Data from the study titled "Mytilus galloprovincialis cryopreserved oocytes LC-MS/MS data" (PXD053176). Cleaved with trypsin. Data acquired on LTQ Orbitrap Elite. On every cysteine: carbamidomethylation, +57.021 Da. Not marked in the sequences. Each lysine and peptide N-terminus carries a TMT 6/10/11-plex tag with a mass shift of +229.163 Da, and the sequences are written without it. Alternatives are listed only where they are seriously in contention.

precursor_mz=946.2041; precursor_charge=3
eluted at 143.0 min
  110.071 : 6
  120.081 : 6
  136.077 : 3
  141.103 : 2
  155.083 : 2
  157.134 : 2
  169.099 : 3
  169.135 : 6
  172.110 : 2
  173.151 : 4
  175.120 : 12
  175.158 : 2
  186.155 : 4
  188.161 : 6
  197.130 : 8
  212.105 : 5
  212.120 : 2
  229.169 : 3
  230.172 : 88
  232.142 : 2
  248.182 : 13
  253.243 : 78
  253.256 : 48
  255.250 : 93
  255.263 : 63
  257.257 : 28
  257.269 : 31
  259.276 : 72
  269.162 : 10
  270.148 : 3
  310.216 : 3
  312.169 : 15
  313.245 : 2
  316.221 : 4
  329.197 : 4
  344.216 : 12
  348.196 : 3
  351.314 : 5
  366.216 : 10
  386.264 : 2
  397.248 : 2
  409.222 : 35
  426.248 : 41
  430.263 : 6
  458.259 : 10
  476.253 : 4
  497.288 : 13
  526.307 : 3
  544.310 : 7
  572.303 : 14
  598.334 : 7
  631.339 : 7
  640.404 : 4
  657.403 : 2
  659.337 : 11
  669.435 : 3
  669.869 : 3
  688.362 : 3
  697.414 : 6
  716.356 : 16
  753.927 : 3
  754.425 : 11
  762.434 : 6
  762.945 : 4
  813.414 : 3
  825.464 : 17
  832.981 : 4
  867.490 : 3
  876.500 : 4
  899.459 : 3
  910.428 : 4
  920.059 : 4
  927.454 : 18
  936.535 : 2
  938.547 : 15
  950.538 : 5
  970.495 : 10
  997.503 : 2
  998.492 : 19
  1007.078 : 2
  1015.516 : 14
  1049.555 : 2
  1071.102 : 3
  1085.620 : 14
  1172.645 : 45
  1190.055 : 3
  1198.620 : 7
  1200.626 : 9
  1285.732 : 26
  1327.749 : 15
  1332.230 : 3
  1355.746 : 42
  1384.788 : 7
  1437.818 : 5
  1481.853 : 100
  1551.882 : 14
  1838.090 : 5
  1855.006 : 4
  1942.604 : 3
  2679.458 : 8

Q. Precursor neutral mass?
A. Using (m/z − 1.00728) × 3, the mass is 2835.590 Da.

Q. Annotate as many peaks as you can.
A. 175.120 (y1); 232.142 (y2); 329.197 (y3); 426.248 (y4); 497.288 (y5); 598.334 (y6); 754.425 (y8); 825.464 (y9); 938.547 (y10); 1085.620 (y11); 1172.645 (y12); 1285.732 (y13); 1481.853 (y15); 920.059 (y16++); 344.216 (b1); 458.259 (b2); 572.303 (b3); 659.337 (b4); 716.356 (b5); 813.414 (b6); 927.454 (b7); 998.492 (b8); 1355.746 (b9); 1551.882 (b11); 832.981 (b12++); 876.500 (b13++); 312.169 (y3-NH3); 409.222 (y4-NH3); 910.428 (b7-NH3); 669.869 (b9-NH3++); 867.490 (b13-H2O++); 316.221 (a1); 430.263 (a2); 544.310 (a3); 631.339 (a4); 688.362 (a5); 899.459 (a7); 970.495 (a8); 1327.749 (a9); 141.103 (int(AP-CO)); 155.083 (int(GP)); 169.099 (int(AP)); 169.135 (int(PV-CO)); 197.130 (int(PV)); 212.105 (int(PN)); 270.148 (int(TAP)); 310.216 (int(PVI)); 348.196 (int(ISF)); 397.248 (int(PVIS)); 640.404 (int(PNAK)); 657.403 (int(PVISFI)); 120.081 (Imm-F); 230.172 (tag ion)

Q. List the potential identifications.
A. {"NNNSGPNAKPVISFIAGVTAPPGR": "99%"}

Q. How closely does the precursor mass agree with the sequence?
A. We calculate m/z 946.1993, so the error is +5.1 ppm.

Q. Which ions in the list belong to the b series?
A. b1, b2, b3, b4, b5, b6, b7, b8, b9, b11, b12 and b13.